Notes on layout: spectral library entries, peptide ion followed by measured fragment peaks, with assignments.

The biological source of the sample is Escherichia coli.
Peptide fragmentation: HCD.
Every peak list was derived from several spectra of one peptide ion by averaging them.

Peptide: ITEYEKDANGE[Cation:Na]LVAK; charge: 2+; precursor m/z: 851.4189
129.102 = 57 (y1-H2O)
130.087 = 23 (y1-NH3)
136.076 = 21 (imm. Y)
136.107 = 7
138.056 = 8
142.123 = 12
147.114 = 38 (y1)
147.166 = 8
175.120 = 28
185.817 = 8
187.145 = 23 (a2)
197.129 = 37 (b2-H2O)
198.174 = 7
200.141 = 9 (y2-H2O)
213.088 = 9 (int TE-H2O)
215.139 = 21 (b2)
217.532 = 100
218.151 = 56 (y2)
231.098 = 9 (int TE)
302.701 = 13
311.170 = 8
317.220 = 16 (y3)
326.171 = 26 (b3-H2O)
341.149 = 9
344.184 = 11 (b3)
411.127 = 8
501.308 = 10
514.263 = 8
622.787 = 8
679.827 = 12 (y12++)
729.353 = 9
744.854 = 13
787.433 = 85
794.874 = 23 (y14++)
819.372 = 14
823.433 = 20 (y8)
833.409 = 12
842.417 = 14 (parent-H2O++)
842.892 = 11 (parent-NH3++)
938.449 = 17 (y9)
1066.554 = 23 (y10)
1067.538 = 12
1195.611 = 12 (y11)
1197.594 = 9
1272.545 = 19 (b11)
1358.668 = 12 (y12)
1371.629 = 13
1457.727 = 10
1484.677 = 9 (b13)
1591.699 = 9
Certainty: very high, 99%

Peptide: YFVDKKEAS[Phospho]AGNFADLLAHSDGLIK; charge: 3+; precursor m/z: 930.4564
147.113 = 35 (y1)
169.133 = 15
172.072 = 6
175.119 = 8
182.081 = 4
186.087 = 9
197.129 = 11
201.124 = 4
212.103 = 5
229.118 = 4
237.123 = 4
240.134 = 8
243.109 = 10 (int AGN)
254.150 = 4
257.125 = 6
260.197 = 20 (y2)
270.108 = 8
272.160 = 100
279.134 = 70
282.145 = 48
283.129 = 4
300.155 = 76 (int ADL)
301.782 = 47
311.171 = 4
319.140 = 7 (int GNF)
334.139 = 6 (int FAD)
353.182 = 9
371.193 = 48
384.151 = 4
430.302 = 24 (y4)
440.214 = 6
442.172 = 3
458.225 = 6
503.225 = 4
510.231 = 5
513.208 = 4
531.220 = 5
545.330 = 6 (y5)
557.304 = 16
576.241 = 3
623.315 = 4
631.359 = 6
632.360 = 33 (y6)
682.318 = 3
687.349 = 3
700.335 = 94
751.445 = 7
769.420 = 45 (y7)
787.392 = 10
788.395 = 11
840.457 = 52 (y8)
847.394 = 3
864.529 = 13
900.472 = 6
917.531 = 7
953.543 = 31 (y9)
995.570 = 17
1033.458 = 11
1066.628 = 17 (y10)
1095.636 = 24
1123.630 = 47
1181.654 = 29 (y11)
1252.689 = 27 (y12)
1399.757 = 11 (y13)
Certainty: high, 95%

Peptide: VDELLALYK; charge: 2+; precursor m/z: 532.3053
84.045 = 3 (imm. E-H2O)
84.081 = 6 (imm. K-NH3)
86.097 = 51 (imm. L/I)
87.056 = 6
102.055 = 2 (imm. E)
110.072 = 21
120.081 = 9
124.463 = 2
124.474 = 3
124.485 = 4
124.493 = 5
124.502 = 5
124.513 = 6
124.522 = 3
124.530 = 4
129.102 = 5 (y1-H2O)
130.086 = 3 (y1-NH3)
136.076 = 4 (imm. Y)
141.102 = 15
143.118 = 2
147.113 = 6 (y1)
157.133 = 11
169.097 = 16
171.113 = 4
175.119 = 4
183.149 = 7
186.132 = 4
187.108 = 5 (a2)
211.144 = 2
215.103 = 7 (b2)
229.155 = 9
239.114 = 7
245.077 = 2
252.109 = 6
257.161 = 4
258.145 = 3
260.648 = 4
263.139 = 100
266.125 = 3
275.125 = 4
275.171 = 3
301.777 = 3
301.794 = 3
310.176 = 5 (y2)
317.669 = 8
333.192 = 4
352.198 = 2
353.156 = 4
362.207 = 2
412.228 = 6
477.184 = 2
494.297 = 3 (y4)
520.288 = 4
537.277 = 3
549.289 = 5
607.381 = 3 (y5)
634.330 = 6
687.320 = 3
693.383 = 4
751.347 = 6
763.416 = 4
764.420 = 7
877.502 = 3
961.486 = 3
Certainty: very high, 99%

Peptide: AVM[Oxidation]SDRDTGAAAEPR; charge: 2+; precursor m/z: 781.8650
90.095 = 25
92.564 = 5
101.071 = 10
102.055 = 42 (imm. E)
110.071 = 61
112.087 = 9 (imm. R-NH3)
115.087 = 9
116.071 = 7
120.081 = 11
129.102 = 26
136.075 = 26
137.103 = 5
137.116 = 28
140.082 = 7
143.117 = 12 (a2)
155.127 = 8
158.092 = 11 (y1-NH3)
159.091 = 7
167.092 = 8
171.112 = 7 (b2)
175.119 = 41 (y1)
181.060 = 12
185.055 = 6
185.092 = 6
185.127 = 13
195.076 = 6
197.128 = 11
199.071 = 12
201.123 = 8
209.055 = 12
213.087 = 7
215.139 = 10
216.097 = 8
223.155 = 12
226.082 = 33
227.066 = 7
231.061 = 6
243.133 = 11
244.092 = 24
251.149 = 11
255.144 = 24 (y2-NH3)
259.092 = 8
262.150 = 8
272.171 = 100 (y2)
310.102 = 8
327.129 = 9
338.097 = 20
355.124 = 28
373.135 = 11
405.176 = 8 (b4)
423.186 = 5
522.265 = 12 (y10++)
598.300 = 6
671.344 = 5 (y7)
714.345 = 7
745.454 = 11
749.864 = 11 (parent-CH4SO++)
772.398 = 11 (y8)
805.879 = 6
814.383 = 8
820.441 = 8
869.899 = 6
878.908 = 9
887.418 = 6 (y9)
Certainty: very high, 99%